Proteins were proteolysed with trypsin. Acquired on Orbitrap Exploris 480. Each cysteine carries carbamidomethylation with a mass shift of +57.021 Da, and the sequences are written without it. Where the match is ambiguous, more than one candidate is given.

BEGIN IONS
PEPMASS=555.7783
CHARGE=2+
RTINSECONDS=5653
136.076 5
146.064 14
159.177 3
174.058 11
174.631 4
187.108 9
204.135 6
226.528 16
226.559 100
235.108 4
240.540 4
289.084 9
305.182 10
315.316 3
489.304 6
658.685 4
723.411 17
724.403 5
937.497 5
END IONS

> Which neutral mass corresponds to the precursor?
1109.542 Da, where the mass equals 2 times (m/z − 1.00728).

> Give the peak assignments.
146.064	a1+
174.058	b1+
187.108	y2-NH3+
204.135	y2+
289.084	b2+
305.182	y3+
489.304	y5+
723.411	y7+
937.497	y9+

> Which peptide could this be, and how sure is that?
(ac)-MDVSFALTGK, probability 0.99

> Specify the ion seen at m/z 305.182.
The signal at m/z 305.182 corresponds to y3+, namely the last 3 residues (TGK), charge 1+.

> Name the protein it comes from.
Proteasome subunit beta (FOMPIDRAFT_150898, S8FPX2, Fomitopsis schrenkii), residues 1 to 10.

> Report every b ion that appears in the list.
b1 and b2.